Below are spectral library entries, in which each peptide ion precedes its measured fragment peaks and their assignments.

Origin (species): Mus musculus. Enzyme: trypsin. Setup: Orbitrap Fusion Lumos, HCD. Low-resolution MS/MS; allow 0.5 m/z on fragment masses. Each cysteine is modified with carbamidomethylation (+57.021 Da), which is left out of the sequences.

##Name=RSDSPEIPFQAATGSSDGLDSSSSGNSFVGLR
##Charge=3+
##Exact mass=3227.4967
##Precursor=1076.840
#m/z (Th), I(rel), label
785.3, 100, b7
672.2, 42, b6
786.3, 36, b7 isotope
345.2, 23, y3
373.2, 22, 
757.4, 18, a7
444.2, 18, y4
614.9, 17, b11++
673.2, 14, b6 isotope
849.4, 12, y8
936.4, 11, y9
446.2, 8, b4
787.3, 8, 
175.1, 8, y1
515.3, 7, 
934.4, 7, 
678.3, 6, y6
441.9, 6, b8++
937.4, 6, y9 isotope
616.0, 6, 
359.2, 6, b3
850.4, 5, y8 isotope
1023.5, 5, y10
591.3, 5, y5
758.3, 5, 
262.1, 5, 
792.3, 5, y7
1312.5, 5, y13
217.2, 4, 
579.4, 4, b10++
374.2, 4, 
245.1, 4, 
598.4, 3, 
346.2, 3, 
737.4, 3, 
557.1, 3, 
644.2, 3, a6
516.2, 3, 
445.3, 3, y4 isotope
186.0, 3, 
674.2, 3, 
877.4, 3, y18-H2O++
767.4, 3, b7-H2O
558.4, 3, 
679.3, 3, y6 isotope
487.3, 3, 
448.2, 2, 
427.1, 2, 
634.3, 2, 
650.2, 2, 
720.4, 2, 
147.1, 2, 
593.4, 2, 
1001.5, 2, 
760.2, 2, 
733.2, 2, 
655.2, 2, b6-NH3
347.1, 2, 
1313.6, 2, y13 isotope
600.3, 2, 
1597.8, 2, y16
288.1, 2, y2
272.1, 2, b5++
742.2, 2, 
242.1, 2, 
793.3, 2, y7 isotope
430.1, 2, 
348.1, 2, 
769.3, 2, 
768.2, 2, 
704.2, 2, 
671.2, 2, 
1684.8, 2, y17
1029.6, 2, 
1197.4, 2, 
328.3, 2, 
759.3, 2, 
470.2, 2, 
915.0, 2, 
438.2, 2, 
271.1, 2, 
606.3, 2, 
488.2, 2, 
651.0, 2, 
1030.4, 2, 
1223.5, 2, 
963.2, 2, 
893.4, 2, 
1685.7, 2, y17 isotope
962.3, 2, 
799.8, 2, 
286.1, 2, 
314.2, 2, 
393.3, 2, 
628.3, 2, 
772.6, 2, 
820.5, 2, 
857.2, 2, 
922.5, 2, 
567.2, 2, 
$$$$
ID confidence: 99%